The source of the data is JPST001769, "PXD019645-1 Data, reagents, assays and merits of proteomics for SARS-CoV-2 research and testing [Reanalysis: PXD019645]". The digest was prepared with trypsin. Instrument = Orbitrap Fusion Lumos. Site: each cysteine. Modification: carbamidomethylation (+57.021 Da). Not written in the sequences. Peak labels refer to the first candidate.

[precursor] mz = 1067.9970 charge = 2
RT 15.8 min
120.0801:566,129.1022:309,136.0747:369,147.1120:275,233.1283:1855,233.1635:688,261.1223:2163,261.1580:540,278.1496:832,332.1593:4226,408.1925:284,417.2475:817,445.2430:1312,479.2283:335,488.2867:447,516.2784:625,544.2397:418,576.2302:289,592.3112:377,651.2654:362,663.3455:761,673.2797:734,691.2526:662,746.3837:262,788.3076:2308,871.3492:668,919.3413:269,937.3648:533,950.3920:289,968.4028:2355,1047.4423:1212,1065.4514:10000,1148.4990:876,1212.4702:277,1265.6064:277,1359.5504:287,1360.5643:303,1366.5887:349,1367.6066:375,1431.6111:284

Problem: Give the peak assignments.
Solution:
m/z 147.11: y1
m/z 278.15: y2
m/z 651.27: y5
m/z 871.35: y7
m/z 968.40: y8
m/z 1065.45: y9
m/z 1212.47: y10
m/z 1359.55: y11
m/z 261.16: b2
m/z 592.31: b5
m/z 129.10: y1-H2O
m/z 261.12: y2-NH3
m/z 950.39: y8-H2O
m/z 1047.44: y9-H2O
m/z 1366.59: y12-CH4SO
m/z 233.16: a2
m/z 332.16: internal PYA
m/z 408.19: internal FPY
m/z 445.24: internal PYAL
m/z 479.23: internal FPYA
m/z 516.28: internal PYALA
m/z 544.24: internal PPGYE
m/z 576.23: internal PGYEE
m/z 663.35: internal PYALAF
m/z 673.28: internal PPGYEE
m/z 691.25: internal PGYEED
m/z 120.08: F immonium
m/z 136.07: Y immonium
m/z 1360.56: y11 13C

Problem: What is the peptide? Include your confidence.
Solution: LFPYALAFM(+15.99)PPGYEEDMK - very strong, 98%

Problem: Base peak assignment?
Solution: m/z 1065.4514: y9, the last 9 residues (PPGYEEDMK), charge 1+.

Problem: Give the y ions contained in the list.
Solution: y1, y2, y5, y7, y8, y9, y10 and y11.

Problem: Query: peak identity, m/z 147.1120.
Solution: m/z 147.1120 corresponds to y1, i.e. the last residue (K), charge 1+.